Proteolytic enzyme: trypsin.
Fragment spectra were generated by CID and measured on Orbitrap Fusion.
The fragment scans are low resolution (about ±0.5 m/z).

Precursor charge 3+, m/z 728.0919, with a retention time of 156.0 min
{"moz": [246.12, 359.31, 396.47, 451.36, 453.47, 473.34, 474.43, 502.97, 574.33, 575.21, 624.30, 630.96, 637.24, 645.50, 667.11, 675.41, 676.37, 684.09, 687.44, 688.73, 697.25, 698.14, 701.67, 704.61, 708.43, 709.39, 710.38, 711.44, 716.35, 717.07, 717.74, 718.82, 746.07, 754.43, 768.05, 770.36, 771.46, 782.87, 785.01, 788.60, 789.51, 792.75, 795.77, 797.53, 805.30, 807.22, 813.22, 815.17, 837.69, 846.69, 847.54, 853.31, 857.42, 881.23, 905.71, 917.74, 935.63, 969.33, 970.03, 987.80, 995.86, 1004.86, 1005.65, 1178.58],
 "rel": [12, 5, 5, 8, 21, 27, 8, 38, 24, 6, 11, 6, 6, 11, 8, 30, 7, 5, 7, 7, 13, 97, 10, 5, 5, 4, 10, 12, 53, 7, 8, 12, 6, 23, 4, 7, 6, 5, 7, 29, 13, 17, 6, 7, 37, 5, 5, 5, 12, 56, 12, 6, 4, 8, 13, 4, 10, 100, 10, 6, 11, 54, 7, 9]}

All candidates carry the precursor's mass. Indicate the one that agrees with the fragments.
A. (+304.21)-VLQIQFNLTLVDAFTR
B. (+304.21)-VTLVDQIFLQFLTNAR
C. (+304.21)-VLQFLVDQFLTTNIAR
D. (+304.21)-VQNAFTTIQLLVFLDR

Answer: C
Number of matched b and y ions: 3 for A, 5 for B, 12 for C and 1 for D.

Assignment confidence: 99%
Fragment annotation: 246.12 y2 | 359.31 y3 | 473.34 y4 | 574.33 y5 | 675.41 y6 | 788.60 y7 | 935.63 y8 | 1178.58 y10 | 645.50 b3 | 792.75 b4 | 905.71 b5 | 453.47 b5^2 | 502.97 b6^2 | 624.30 b8^2 | 698.14 b9^2 | 754.43 b10^2 | 805.30 b11^2 | 969.33 b14^2 | 846.69 b12-H2O^2 | 995.86 b15-H2O^2 | 1004.86 b15^2 or b6 | 474.43 y4 iso1 | 575.21 y5 iso1 | 676.37 y6 iso1 | 789.51 y7 iso1